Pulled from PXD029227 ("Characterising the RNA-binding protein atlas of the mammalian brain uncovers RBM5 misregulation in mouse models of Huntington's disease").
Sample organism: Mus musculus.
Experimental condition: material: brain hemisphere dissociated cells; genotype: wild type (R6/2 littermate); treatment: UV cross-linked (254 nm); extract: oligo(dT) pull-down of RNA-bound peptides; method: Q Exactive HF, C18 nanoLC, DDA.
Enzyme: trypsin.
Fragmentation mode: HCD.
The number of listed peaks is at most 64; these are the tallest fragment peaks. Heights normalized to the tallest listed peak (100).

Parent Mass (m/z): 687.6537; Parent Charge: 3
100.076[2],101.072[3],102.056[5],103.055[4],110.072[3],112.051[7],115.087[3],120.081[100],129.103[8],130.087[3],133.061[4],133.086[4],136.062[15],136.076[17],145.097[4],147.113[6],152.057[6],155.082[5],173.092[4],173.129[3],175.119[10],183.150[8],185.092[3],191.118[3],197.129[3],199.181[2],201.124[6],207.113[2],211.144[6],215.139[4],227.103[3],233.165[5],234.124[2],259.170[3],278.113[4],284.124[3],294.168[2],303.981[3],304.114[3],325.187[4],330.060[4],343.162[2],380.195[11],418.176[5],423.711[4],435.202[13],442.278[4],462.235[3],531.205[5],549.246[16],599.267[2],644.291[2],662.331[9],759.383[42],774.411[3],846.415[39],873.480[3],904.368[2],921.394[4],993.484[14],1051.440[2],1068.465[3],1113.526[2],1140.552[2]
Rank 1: ATENDIYNFFSPLNP[Oxidation]M[Oxidation]R
Confidence: 0.90
Formula: C91H133N23O30S | Calculated monoisotopic mass: 2059.9309 Da | Mass error: +4.0 ppm | Backbone bonds with an ion: 11 of 16 | From protein: Heterogeneous nuclear ribonucleoprotein H2 (Hnrnph2, P70333) | Location: 300-316 | Taxon: Mus musculus | Neutral mass: 2059.939 Da | Stretches of unproven order: A1-T2, E3-D5, Y7-N8, P15-M16
Labelled peaks: 102.056 immonium E; 120.081 immonium F; 136.076 immonium Y; 145.097 a2; 155.082 b2-H2O; 173.092 b2; 175.119 y1; 183.150 int(PL-CO); 185.092 int(SP); 211.144 int(PL); 278.113 int(YN); 284.124 b3-H2O; 325.187 int(PLN); 343.162 int(NDI); 380.195 y6++; 418.176 y3-NH3; 423.711 y7++; 435.202 y3; 531.205 b5; 549.246 y4; 644.291 b6; 662.331 y5; 759.383 y6; 846.415 y7; 904.368 b8-NH3; 921.394 b8; 993.484 y8; 1051.440 b9-NH3; 1068.465 b9; 1140.552 y9